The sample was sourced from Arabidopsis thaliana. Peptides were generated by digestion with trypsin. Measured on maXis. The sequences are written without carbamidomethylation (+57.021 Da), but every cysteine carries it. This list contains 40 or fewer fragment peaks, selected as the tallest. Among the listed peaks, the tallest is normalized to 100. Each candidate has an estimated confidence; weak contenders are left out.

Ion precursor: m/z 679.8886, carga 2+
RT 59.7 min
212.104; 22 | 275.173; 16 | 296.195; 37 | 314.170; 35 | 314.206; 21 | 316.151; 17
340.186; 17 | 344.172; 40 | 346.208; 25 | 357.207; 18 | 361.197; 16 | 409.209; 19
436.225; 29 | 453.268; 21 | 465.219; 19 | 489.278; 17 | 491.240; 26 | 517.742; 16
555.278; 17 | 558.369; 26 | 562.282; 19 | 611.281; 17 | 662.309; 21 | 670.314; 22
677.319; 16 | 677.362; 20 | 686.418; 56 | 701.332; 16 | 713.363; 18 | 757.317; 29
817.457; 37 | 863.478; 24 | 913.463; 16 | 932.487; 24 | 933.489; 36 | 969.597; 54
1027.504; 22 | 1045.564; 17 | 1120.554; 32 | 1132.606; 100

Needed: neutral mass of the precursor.
The neutral mass is 1357.763 Da, from (m/z − 1.00728) × 2.

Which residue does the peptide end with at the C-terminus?
Residue: lysine (K).

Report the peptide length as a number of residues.
It contains 14 residues.

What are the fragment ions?
275.173 = y3, 296.195 = b3-H2O, 314.206 = b3, 316.151 = SLD internal, 346.208 = y4, 558.369 = y6, 686.418 = y8, 817.457 = y9, 932.487 = y10, 1045.564 = y11, 1132.606 = y12

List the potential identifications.
LISLDMGALVAGAK 0.99